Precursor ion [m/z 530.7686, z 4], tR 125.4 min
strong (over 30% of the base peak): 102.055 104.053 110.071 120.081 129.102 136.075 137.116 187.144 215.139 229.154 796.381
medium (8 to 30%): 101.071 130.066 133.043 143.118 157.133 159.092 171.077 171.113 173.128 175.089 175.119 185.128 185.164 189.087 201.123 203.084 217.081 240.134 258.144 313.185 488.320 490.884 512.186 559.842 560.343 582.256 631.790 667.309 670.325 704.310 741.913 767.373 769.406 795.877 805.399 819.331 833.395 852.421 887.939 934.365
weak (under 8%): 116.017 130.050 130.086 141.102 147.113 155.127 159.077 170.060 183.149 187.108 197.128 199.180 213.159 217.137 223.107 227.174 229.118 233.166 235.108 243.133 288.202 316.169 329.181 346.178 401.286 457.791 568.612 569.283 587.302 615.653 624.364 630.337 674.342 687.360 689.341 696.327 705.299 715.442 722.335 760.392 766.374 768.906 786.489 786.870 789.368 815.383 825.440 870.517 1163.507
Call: TLMALGSLAVTKN(+0.98)DGHYRGD [very strong, 99%]
Modifications: deamidation on N13 | Molecular formula: C90H146N26O31S | Monoisotopic mass: 2119.0368 Da | Mass error: +4.0 ppm | Matched intensity: 36% | Bonds covered: 11 of 19 | Protein: Transgelin (TAGLN, Q01995) | Position in protein: 129-148 | Observed mass: 2119.045 Da | Order not shown by the fragments: T1-L2, S7-L8, T11-K12, G15-D20
Explained peaks:
* 187.14 = a2
* 136.08 = Imm-Y
* 215.14 = b2
* 110.07 = Imm-H
* 796.38 = y15^2+ M+1
* 104.05 = Imm-M
* 795.88 = y15^2+
* 667.31 = y12^2+
* 240.13 = LGS-H2O internal
* 852.42 = y16^2+
* 704.31 = y6
* 631.79 = y11^2+
* 582.26 = y10^2+
* 934.37 = y8
* 258.14 = LGS internal
* 767.37 = y14^2+
* 887.94 = y17^2+
* 819.33 = y7
* 329.18 = ALGS internal
* 346.18 = b3
* 568.61 = y16^3+
* 197.13 = b2-H2O
* 1163.51 = y10
* 786.87 = y15-H2O^2+
* 316.17 = LMA internal

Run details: organism=Homo sapiens. Sample details: material: prostate tissue (FFPE radical prostatectomy); extract: whole cell protein extract, SAX fractionated; method: Super-SILAC spike-in reference, Q Exactive. Precursors were fragmented using HCD.